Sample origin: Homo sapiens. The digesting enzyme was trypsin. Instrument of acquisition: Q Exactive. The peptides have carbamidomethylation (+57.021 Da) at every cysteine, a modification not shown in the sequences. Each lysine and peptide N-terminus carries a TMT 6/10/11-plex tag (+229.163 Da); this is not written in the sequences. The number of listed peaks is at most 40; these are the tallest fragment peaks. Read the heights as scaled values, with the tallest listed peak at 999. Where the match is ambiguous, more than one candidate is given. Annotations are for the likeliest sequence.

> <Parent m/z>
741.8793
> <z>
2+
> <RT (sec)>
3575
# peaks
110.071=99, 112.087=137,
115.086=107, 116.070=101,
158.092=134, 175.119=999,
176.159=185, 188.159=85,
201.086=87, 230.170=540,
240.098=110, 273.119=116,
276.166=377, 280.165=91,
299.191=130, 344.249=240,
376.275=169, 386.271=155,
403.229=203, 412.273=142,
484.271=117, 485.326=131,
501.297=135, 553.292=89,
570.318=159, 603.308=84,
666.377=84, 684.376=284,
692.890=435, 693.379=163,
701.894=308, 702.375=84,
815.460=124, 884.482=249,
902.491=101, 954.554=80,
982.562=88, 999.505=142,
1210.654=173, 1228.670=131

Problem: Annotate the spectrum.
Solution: 175.12 = y_1; 403.23 = y_3; 603.31 = y_5; 702.38 = y_6; 815.46 = y_7; 386.27 = b_1; 501.30 = b_2; 158.09 = y_1-NH3; 273.12 = y_2-NH3; 884.48 = y_8-H3PO4; 999.51 = y_9-H3PO4; 484.27 = b_2-NH3; 570.32 = b_3-H3PO4; 1210.65 = b_9-H3PO4; 692.89 = p-H3PO4++; 201.09 = AE internal; 112.09 = R-NH3 immonium; 230.17 = whole tag

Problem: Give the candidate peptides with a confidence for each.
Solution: RDS[Phospho]IVAELDR (secure)

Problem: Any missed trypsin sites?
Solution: Cleavage was missed after R1, for a total of 1.

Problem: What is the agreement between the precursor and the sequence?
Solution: m/z calculated: 741.8794. Resulting error: -0.1 ppm.

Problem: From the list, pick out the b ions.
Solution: b1 and b2.